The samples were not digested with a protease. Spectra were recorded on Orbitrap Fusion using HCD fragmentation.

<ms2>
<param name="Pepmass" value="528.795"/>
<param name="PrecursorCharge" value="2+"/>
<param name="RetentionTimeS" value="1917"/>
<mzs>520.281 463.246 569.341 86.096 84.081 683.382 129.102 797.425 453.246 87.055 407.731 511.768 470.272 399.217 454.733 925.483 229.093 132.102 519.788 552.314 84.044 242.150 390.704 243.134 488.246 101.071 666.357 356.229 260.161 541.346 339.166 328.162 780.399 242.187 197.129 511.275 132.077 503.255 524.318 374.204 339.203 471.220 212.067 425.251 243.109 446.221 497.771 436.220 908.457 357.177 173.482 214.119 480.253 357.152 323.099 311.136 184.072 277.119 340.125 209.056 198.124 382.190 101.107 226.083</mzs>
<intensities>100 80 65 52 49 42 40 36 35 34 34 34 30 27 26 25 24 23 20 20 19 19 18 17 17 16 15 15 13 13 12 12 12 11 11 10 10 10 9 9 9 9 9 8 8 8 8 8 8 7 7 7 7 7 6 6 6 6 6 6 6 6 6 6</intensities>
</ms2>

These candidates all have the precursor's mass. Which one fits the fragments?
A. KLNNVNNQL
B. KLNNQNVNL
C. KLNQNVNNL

Answer: A (KLNNVNNQL).

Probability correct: 99%
Labelled peaks: imm Q-NH3 84.04 | imm K-NH3 84.08 | imm L/I 86.10 | imm N 87.06 | imm Q 101.07 | a1 101.11 | y1 132.10 | internal-NV 214.12 | internal-NN 229.09 | y2-H2O 242.15 | b2 242.19 | internal-NQ 243.11 | y2-NH3 243.13 | y2 260.16 | internal-NNV 328.16 | b3-NH3 339.20 | b3 356.23 | internal-NNQ 357.15 | y3-NH3 357.18 | y3 374.20 | b7-NH3^2 390.70 | b7^2 399.22 | b4-NH3 453.25 | b8-NH3^2 454.73 | b8^2 463.25 | b4 470.27 | y4-NH3 471.22 | y4 488.25 | p-H2O^2 519.79 | p-NH3^2 520.28 | a5 541.35 | b5-NH3 552.31 | b5 569.34 | b6-NH3 666.36 | b6 683.38 | b7-NH3 780.40 | b7 797.43 | b8-NH3 908.46 | b8 925.48